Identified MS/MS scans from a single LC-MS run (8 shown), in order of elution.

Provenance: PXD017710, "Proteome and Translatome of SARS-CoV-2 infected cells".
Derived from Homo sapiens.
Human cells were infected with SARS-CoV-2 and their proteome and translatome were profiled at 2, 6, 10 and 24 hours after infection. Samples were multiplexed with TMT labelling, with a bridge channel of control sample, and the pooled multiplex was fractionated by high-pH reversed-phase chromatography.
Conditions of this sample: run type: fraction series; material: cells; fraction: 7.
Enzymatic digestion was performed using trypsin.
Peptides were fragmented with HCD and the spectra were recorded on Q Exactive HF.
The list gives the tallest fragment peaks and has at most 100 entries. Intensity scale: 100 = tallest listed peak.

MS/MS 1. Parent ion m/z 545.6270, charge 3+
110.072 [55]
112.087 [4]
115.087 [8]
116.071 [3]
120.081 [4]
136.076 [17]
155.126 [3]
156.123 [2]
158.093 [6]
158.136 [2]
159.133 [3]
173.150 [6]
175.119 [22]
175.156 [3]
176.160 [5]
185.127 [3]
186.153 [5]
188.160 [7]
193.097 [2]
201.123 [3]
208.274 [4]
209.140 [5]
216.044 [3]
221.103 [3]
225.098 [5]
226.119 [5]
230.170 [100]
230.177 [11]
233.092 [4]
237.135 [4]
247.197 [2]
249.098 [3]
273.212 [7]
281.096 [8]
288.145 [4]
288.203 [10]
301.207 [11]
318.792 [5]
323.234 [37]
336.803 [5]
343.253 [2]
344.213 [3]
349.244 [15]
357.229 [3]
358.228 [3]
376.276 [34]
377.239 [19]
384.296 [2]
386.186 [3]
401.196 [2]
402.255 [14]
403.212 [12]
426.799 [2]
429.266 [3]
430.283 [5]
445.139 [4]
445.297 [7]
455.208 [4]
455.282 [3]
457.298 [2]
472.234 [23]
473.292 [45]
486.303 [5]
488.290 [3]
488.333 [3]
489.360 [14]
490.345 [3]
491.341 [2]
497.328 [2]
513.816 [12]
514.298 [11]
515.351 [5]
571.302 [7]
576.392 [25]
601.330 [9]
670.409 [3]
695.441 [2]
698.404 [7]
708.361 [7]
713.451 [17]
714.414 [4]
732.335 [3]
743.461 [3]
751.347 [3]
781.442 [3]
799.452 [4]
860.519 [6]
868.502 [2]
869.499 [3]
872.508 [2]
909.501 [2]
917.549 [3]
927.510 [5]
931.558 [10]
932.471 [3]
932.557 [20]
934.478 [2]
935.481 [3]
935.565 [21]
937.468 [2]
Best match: (+229.16)-ATAPQTQHVS(-18.01)PMR (0.90)
Protein match: Elongation factor 1-delta (EEF1D, P29692)
Position in protein: 124-136
Taxon: Homo sapiens
Assignments: 175.119 (y1+), 403.212 (y3+), 472.234 (y4+), 571.302 (y5+), 708.361 (y6+), 937.468 (y8+), 301.207 (b1+), 402.255 (b2+), 473.292 (b3+), 698.404 (b5+), 799.452 (b6+), 927.510 (b7+), 158.093 (y1-NH3+), 386.186 (y3-NH3+), 455.208 (y4-NH3+), 455.282 (b3-H2O+), 781.442 (b6-H2O+), 909.501 (b7-H2O+), 273.212 (a1+), 445.297 (a3+), 670.409 (a5+), 110.072 (Imm-H), 112.087 (Imm-R-NH3), 230.170 (whole tag)

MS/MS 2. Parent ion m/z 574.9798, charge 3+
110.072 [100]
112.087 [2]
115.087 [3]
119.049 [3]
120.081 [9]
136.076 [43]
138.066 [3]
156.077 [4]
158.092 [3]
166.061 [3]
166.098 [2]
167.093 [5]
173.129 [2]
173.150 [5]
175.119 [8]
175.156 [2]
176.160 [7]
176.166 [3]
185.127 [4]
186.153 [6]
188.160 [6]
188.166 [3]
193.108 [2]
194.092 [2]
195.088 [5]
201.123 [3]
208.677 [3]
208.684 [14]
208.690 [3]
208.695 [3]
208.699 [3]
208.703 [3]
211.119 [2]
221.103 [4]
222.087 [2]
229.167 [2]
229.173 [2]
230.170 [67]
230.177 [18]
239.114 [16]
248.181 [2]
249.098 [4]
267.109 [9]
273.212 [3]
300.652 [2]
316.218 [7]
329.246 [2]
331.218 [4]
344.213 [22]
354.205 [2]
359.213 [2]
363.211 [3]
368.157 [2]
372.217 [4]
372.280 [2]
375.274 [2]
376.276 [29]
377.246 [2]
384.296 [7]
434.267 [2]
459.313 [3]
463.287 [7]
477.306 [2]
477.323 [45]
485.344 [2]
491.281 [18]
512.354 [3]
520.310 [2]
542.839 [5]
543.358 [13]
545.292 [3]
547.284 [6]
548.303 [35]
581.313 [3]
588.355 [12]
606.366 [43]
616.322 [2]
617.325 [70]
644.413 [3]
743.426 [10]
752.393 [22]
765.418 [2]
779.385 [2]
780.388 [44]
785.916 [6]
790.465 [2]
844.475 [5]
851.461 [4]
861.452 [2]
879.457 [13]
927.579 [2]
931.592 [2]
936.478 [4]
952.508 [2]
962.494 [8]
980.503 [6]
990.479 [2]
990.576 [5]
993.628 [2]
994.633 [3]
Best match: (+229.16)-NFGS(-18.01)YVTHETK(+229.16) (0.90)
Assignments: 376.276 (y1+), 477.323 (y2+), 606.366 (y3+), 743.426 (y4+), 372.217 (y4++), 844.475 (y5+), 344.213 (b1+), 491.281 (b2+), 548.303 (b3+), 617.325 (b4+), 780.388 (b5+), 879.457 (b6+), 980.503 (b7+), 459.313 (y2-H2O+), 588.355 (y3-H2O+), 363.211 (y4-H2O++), 545.292 (y7-NH3++), 861.452 (b6-H2O+), 962.494 (b7-H2O+), 316.218 (a1+), 463.287 (a2+), 520.310 (a3+), 752.393 (a5+), 851.461 (a6+), 952.508 (a7+), 173.129 (int VT-CO), 201.123 (int VT), 211.119 (int TH-CO), 221.103 (int TH-H2O), 239.114 (int TH), 249.098 (int HE-H2O), 267.109 (int HE), 368.157 (int THE), 110.072 (Imm-H), 120.081 (Imm-F), 136.076 (Imm-Y), 230.170 (whole tag)

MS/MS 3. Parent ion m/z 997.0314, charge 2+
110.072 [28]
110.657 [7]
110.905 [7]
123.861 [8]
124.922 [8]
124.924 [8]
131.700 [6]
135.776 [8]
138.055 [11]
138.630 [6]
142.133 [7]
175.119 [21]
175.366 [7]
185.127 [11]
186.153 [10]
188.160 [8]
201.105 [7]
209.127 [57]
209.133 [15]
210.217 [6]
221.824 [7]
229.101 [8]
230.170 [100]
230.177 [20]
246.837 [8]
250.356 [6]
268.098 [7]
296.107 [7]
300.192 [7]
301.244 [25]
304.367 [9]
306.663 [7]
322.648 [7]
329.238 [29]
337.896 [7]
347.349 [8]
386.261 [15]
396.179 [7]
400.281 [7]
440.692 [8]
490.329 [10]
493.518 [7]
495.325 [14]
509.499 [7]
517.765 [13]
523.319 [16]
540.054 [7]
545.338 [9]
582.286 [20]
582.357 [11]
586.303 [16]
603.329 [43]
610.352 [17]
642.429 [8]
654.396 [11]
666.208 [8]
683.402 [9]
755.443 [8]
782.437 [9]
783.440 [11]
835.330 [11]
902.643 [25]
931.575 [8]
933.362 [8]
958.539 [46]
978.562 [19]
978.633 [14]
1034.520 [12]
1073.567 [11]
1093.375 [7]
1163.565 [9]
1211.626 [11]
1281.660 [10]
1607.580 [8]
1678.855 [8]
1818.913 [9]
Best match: (+229.16)-VGHSTAHDEIIPMSIR at M+1 (0.99)
Protein match: Malectin (MLEC, Q14165)
Position in protein: 159-174
Taxon: Homo sapiens
Assignments: 175.119 (y1+), 603.329 (y5+), 958.539 (y8+), 1073.567 (y9+), 1281.660 (y11+), 329.238 (b1+), 386.261 (b2+), 523.319 (b3+), 610.352 (b4+), 782.437 (b6+), 1034.520 (b8+), 517.765 (b8++), 1163.565 (b9+), 582.286 (b9++), 586.303 (y5-NH3+), 301.244 (a1+), 495.325 (a3+), 582.357 (a4+), 110.072 (Imm-H), 230.170 (whole tag), 783.440 (b6+ iso1)

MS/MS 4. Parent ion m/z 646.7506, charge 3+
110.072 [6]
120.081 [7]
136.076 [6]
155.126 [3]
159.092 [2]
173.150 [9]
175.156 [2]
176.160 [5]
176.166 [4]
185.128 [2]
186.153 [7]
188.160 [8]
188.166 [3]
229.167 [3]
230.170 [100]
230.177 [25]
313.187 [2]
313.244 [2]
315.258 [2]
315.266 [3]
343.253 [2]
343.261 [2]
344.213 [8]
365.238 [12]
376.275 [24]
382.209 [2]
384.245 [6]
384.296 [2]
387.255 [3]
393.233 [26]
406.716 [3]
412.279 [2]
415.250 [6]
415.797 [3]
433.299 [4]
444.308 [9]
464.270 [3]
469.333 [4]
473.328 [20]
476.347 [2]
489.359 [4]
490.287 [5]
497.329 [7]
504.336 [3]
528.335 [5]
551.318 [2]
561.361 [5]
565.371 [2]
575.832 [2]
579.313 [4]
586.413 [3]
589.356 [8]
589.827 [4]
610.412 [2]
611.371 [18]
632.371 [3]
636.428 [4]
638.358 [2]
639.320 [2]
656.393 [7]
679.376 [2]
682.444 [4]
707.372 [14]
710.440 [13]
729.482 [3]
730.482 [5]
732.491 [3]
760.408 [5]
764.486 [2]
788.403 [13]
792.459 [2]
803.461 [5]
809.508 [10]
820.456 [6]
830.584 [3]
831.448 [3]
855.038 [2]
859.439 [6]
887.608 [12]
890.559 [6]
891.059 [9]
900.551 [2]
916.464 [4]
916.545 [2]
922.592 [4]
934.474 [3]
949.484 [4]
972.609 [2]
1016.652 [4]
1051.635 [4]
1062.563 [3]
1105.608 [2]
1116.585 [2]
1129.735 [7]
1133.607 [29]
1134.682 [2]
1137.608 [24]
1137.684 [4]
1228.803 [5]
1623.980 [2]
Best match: (+229.16)-PGLNVVLEGPK(+229.16)K(+229.16) (0.99)
Protein match: Probable rRNA-processing protein EBP2 (EBNA1BP2, Q99848)
Position in protein: 34-45
Taxon: Homo sapiens
Assignments: 376.275 (y1+), 830.584 (y3+), 415.797 (y3++), 887.608 (y4+), 444.308 (y4++), 1016.652 (y5+), 1129.735 (y6+), 565.371 (y6++), 1228.803 (y7+), 384.245 (b2+), 497.329 (b3+), 611.371 (b4+), 710.440 (b5+), 809.508 (b6+), 922.592 (b7+), 1051.635 (b8+), 469.333 (a3+), 682.444 (a5+), 313.187 (int NVV), 230.170 (whole tag)

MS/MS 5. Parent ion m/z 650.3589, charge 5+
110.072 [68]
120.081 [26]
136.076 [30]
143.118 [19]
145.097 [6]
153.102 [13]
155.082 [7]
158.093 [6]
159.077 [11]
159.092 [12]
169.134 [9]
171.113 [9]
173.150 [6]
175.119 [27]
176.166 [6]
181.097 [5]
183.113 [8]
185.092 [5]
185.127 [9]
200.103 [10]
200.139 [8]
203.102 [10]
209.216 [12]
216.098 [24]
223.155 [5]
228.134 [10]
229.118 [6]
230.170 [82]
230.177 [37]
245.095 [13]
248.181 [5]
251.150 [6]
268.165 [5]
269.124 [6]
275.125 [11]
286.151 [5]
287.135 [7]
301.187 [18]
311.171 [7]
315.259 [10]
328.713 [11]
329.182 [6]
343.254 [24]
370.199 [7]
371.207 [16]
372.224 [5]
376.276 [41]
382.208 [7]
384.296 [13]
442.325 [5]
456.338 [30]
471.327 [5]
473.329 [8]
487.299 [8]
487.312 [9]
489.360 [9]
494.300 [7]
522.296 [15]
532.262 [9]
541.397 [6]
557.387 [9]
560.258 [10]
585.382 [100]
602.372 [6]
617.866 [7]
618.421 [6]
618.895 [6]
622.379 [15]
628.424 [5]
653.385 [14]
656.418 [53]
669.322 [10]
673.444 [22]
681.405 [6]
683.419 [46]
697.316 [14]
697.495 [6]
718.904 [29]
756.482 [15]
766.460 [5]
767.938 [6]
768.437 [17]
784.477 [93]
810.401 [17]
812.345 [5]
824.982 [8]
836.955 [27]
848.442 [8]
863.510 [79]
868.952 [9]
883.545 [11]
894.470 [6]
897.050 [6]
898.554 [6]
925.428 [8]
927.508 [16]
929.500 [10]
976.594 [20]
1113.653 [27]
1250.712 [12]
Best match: (+229.16)-LLEAQVATGGIIDPTSHHHLPM(+15.99)PVAIQR at M+1 (0.90)
Protein match: Epiplakin (EPPK1, P58107)
Position in protein: 1039-1066
Taxon: Homo sapiens
Assignments: 175.119 (y1+), 487.299 (y4+), 683.419 (y6+), 927.508 (y8+), 868.952 (y15++), 343.254 (b1+), 456.338 (b2+), 585.382 (b3+), 656.418 (b4+), 784.477 (b5+), 883.545 (b6+), 158.093 (y1-NH3+), 286.151 (y2-NH3+), 863.510 (y8-CH4SO+), 976.594 (y9-CH4SO+), 1113.653 (y10-CH4SO+), 1250.712 (y11-CH4SO+), 836.955 (y15-CH4SO++), 766.460 (b5-H2O+), 315.259 (a1+), 557.387 (a3+), 628.424 (a4+), 756.482 (a5+), 216.098 (int TGG), 228.134 (int GGI), 268.165 (int PVA), 287.135 (int ATGG), 329.182 (int VATG), 560.258 (int PTSHH), 697.316 (int PTSHHH), 110.072 (Imm-H), 230.170 (whole tag)

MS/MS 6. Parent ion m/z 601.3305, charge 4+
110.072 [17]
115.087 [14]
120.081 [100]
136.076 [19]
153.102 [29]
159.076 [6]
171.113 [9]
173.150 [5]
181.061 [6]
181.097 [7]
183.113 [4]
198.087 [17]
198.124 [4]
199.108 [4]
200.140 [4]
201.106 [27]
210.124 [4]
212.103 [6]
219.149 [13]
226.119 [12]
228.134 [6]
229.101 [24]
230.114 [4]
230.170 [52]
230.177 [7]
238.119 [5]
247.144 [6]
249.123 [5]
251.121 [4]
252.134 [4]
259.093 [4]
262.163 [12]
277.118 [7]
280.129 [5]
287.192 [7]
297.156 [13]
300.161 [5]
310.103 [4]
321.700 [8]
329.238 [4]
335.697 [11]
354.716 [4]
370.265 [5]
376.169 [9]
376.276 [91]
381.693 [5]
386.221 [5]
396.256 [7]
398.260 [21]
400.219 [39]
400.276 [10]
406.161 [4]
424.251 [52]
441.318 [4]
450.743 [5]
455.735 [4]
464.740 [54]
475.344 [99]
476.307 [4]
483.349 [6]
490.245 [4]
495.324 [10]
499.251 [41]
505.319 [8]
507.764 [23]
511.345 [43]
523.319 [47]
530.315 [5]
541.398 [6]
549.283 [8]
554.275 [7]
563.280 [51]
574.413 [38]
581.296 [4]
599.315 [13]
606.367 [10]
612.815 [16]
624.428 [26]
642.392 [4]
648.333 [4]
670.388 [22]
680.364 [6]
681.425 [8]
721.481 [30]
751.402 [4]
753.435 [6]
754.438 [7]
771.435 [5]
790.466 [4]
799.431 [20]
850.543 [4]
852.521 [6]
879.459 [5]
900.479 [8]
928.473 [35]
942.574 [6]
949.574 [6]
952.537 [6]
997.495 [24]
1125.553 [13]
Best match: (+229.16)-GHVFEES(-18.01)QVAGTPMFVVK(+229.16) (0.90)
Protein match: Elongation factor 2 (EEF2, P13639)
Position in protein: 768-785
Taxon: Homo sapiens
Assignments: 376.276 (y1+), 475.344 (y2+), 574.413 (y3+), 721.481 (y4+), 852.521 (y5+), 949.574 (y6+), 287.192 (b1+), 424.251 (b2+), 523.319 (b3+), 262.163 (b3++), 670.388 (b4+), 335.697 (b4++), 799.431 (b5+), 400.219 (b5++), 928.473 (b6+), 464.740 (b6++), 997.495 (b7+), 499.251 (b7++), 1125.553 (b8+), 563.280 (b8++), 612.815 (b9++), 648.333 (b10++), 455.735 (b6-H2O++), 490.245 (b7-H2O++), 554.275 (b8-H2O++), 396.256 (a2+), 495.324 (a3+), 642.392 (a4+), 771.435 (a5+), 900.479 (a6+), 159.076 (int GT), 171.113 (int VA), 181.097 (int TP-H2O), 198.087 (int S(-18.01)Q), 199.108 (int TP), 200.140 (int QV-CO), 201.106 (int PM-CO), 212.103 (int AGT-H2O), 219.149 (int VF-CO), 228.134 (int QV), 229.101 (int PM), 230.114 (int AGT), 247.144 (int VF), 249.123 (int FE-CO), 259.093 (int EE), 277.118 (int FE), 297.156 (int S(-18.01)QV), 376.169 (int PMF), 406.161 (int FEE), 110.072 (Imm-H), 120.081 (Imm-F), 230.170 (whole tag)

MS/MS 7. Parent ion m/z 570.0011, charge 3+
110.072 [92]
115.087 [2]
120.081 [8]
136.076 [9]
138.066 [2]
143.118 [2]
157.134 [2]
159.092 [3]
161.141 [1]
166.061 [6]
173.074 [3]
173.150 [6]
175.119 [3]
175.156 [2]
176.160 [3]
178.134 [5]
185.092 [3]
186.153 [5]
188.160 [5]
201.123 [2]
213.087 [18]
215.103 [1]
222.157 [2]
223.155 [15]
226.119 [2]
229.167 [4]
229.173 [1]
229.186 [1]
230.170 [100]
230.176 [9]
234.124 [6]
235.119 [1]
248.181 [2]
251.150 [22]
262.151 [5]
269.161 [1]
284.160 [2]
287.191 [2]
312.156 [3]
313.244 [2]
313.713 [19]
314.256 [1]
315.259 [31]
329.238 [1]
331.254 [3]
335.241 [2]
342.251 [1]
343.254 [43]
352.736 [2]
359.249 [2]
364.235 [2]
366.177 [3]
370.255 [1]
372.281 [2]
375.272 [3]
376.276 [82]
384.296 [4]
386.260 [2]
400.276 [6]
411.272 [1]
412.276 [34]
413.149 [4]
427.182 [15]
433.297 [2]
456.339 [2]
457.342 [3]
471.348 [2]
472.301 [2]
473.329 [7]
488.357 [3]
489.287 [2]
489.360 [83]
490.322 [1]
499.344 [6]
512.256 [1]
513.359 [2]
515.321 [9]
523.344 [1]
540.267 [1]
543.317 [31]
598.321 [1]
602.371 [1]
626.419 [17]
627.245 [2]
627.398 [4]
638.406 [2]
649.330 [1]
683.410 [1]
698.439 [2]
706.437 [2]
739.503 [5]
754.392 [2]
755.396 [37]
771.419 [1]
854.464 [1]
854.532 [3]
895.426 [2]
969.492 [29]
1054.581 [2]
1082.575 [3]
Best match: (+229.16)-IS(-18.01)MPDVDLHLK(+229.16) (0.90)
Protein match: Neuroblast differentiation-associated protein AHNAK (AHNAK, Q09666)
Taxon: Homo sapiens
Assignments: 376.276 (y1+), 489.360 (y2+), 626.419 (y3+), 313.713 (y3++), 739.503 (y4+), 370.255 (y4++), 854.532 (y5+), 343.254 (b1+), 412.276 (b2+), 543.317 (b3+), 755.396 (b5+), 854.464 (b6+), 969.492 (b7+), 1082.575 (b8+), 359.249 (y1-NH3+), 471.348 (y2-H2O+), 315.259 (a1+), 515.321 (a3+), 1054.581 (a8+), 185.092 (int PD-CO), 213.087 (int PD), 215.103 (int DV), 223.155 (int LH-CO), 251.150 (int LH), 312.156 (int PDV), 364.235 (int LHL), 366.177 (int DLH), 413.149 (int S(-18.01)MPD), 427.182 (int PDVD), 540.267 (int PDVDL), 110.072 (Imm-H), 230.170 (whole tag)

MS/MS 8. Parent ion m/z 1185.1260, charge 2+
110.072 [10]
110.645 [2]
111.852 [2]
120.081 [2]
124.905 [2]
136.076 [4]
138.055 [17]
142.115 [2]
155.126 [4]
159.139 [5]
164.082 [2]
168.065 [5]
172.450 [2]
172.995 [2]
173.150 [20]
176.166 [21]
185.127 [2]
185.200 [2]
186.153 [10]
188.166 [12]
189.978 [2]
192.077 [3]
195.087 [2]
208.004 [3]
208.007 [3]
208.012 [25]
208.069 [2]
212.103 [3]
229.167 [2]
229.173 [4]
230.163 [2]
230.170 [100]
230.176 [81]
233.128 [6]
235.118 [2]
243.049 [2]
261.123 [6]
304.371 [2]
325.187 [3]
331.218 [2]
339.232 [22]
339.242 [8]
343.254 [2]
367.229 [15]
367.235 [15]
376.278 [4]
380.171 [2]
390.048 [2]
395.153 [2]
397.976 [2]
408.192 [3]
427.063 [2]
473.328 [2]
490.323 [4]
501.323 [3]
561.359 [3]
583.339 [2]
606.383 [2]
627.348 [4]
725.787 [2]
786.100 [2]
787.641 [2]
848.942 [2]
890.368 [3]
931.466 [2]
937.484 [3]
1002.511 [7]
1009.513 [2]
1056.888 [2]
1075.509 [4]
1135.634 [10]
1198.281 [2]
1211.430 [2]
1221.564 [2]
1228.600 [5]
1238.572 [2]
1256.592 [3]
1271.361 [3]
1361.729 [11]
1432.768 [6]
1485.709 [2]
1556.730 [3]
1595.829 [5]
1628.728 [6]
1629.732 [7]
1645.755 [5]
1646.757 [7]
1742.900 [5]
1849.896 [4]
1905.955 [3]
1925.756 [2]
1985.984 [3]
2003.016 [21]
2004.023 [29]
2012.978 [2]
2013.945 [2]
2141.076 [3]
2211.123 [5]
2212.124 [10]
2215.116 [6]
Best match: (+229.16)-HPYFYAPELLYYANK(+229.16) + a sodium ion in place of a proton (+21.982 Da) (site open) (0.90)
Protein match: Albumin (ALB, P02769)
Position in protein: 169-183
Taxon: Bos taurus
Assignments: 376.278 (y1+), 490.323 (y2+), 561.359 (y3+), 1361.729 (y9+), 1432.768 (y10+), 1595.829 (y11+), 1742.900 (y12+), 1905.955 (y13+), 2003.016 (y14+), 367.229 (b1+), 627.348 (b3+), 937.484 (b5+), 1256.592 (b8+), 1985.984 (y14-NH3+), 1238.572 (b8-H2O+), 931.466 (b13-H2O++), 339.232 (a1+), 1228.600 (a8+), 110.072 (Imm-H), 120.081 (Imm-F), 136.076 (Imm-Y), 230.170 (whole tag), 2004.023 (y14+ iso1)